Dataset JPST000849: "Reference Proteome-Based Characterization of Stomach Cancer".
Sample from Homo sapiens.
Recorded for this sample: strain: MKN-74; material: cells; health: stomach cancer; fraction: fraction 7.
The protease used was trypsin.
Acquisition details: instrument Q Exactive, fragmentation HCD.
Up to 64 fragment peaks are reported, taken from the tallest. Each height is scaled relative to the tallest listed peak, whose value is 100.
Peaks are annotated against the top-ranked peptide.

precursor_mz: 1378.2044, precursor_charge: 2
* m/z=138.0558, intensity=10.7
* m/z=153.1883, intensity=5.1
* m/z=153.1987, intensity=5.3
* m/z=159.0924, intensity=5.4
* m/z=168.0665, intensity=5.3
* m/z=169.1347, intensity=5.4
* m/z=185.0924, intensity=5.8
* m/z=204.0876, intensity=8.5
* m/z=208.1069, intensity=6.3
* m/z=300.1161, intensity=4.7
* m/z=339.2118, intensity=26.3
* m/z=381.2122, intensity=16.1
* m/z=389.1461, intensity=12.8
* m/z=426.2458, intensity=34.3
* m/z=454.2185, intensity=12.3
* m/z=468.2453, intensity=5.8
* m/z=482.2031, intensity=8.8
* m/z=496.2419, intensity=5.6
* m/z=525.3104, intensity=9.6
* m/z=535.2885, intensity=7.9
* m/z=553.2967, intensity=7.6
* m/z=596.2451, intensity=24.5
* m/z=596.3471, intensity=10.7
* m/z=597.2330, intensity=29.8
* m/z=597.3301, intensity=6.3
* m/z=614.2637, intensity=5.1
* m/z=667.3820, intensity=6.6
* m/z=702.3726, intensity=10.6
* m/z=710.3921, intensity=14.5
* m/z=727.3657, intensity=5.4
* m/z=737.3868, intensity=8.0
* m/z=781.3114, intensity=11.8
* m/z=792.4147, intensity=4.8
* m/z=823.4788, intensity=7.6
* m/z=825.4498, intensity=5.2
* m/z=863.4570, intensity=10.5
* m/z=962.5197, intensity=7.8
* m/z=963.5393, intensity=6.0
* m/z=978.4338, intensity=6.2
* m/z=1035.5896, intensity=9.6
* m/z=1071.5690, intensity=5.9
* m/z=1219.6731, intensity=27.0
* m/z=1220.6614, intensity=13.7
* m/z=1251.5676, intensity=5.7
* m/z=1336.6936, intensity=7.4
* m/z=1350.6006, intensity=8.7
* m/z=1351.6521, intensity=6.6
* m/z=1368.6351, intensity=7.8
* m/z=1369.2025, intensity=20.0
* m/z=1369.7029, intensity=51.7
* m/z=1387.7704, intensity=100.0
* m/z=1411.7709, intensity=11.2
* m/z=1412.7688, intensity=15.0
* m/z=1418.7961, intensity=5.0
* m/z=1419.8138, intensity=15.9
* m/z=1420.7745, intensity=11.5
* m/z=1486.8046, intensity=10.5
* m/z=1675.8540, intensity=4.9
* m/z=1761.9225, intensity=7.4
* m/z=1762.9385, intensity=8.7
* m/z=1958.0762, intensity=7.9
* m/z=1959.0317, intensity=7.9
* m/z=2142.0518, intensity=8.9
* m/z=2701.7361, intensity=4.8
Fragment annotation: 339.2118 y3, 426.2458 y4, 525.3104 y5, 596.3471 y6, 667.3820 y7, 825.4498 y9, 1035.5896 y11, 1219.6731 y13, 1387.7704 y15, 1761.9225 y19, 1958.0762 y21, 1071.5690 y23^2, 614.2637 b5, 1368.6351 b13, 208.1069 b2-H2O, 482.2031 b4-NH3, 596.2451 b5-H2O, 597.2330 b5-NH3, 781.3114 b7-NH3, 1251.5676 b12-H2O, 2142.0518 b22-H2O, 1369.2025 precursor-H2O^2, 1369.7029 precursor-NH3^2, 185.0924 int. PS, 300.1161 int. DPS, 381.2122 int. PSPV, 389.1461 int. SWD, 468.2453 int. PSPVS, 553.2967 int. PSPLSA, 159.0924 immonium W, 1762.9385 y19 isotope
Best match: QPSWDPSPVSSTVPAPSPLSAAAVSPSK(+8) - high
Molecular formula: C116[13C]6H191N29[15N]2O41
Monoisotopic mass: 2754.3956 Da
Matched intensity: 64%
Cleavages seen: 12 of 27
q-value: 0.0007
Protein: Reticulon-4 (RTN4, Q9NQC3)
Position in protein: 105-132
Residues the ladder does not order: Q1-D5, P6-S7, P8-V9, S10-V13, P14-A15, P16-S17, P18-L19, S20-A21, P26-K28